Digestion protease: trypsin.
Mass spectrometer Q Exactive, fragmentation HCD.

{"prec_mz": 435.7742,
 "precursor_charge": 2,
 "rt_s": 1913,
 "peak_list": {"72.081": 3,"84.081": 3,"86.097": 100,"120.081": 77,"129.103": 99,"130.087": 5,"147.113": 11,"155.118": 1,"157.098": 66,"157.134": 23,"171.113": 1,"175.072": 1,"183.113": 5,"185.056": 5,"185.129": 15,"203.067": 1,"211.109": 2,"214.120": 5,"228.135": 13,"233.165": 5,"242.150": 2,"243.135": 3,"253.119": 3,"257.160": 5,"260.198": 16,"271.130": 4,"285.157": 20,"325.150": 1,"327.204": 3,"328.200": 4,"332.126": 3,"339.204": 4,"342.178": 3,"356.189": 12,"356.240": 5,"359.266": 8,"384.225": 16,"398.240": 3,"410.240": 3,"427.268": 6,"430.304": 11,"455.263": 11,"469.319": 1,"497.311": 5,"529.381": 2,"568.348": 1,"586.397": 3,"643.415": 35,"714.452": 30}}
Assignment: [+43.0058]-LAGGVAVIK 90%
PTMs: carbamylation on the N-terminus
Share of listed intensity explained: 66%
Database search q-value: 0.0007
Measured neutral mass: 869.534 Da
Peak assignments:
immonium V: 72.081
immonium K-NH3: 84.081
immonium L/I: 86.097
a1+: 129.103
y1-NH3+: 130.087
y1+: 147.113
b1+: 157.098
int VA: 171.113
int GGV: 214.120
b2+: 228.135
a3+: 257.160
y2+: 260.198
b3+: 285.157
int GVAV: 327.204
b4+: 342.178
y3+: 359.266
y4+: 430.304
y6+: 586.397
y7+: 643.415
y8+: 714.452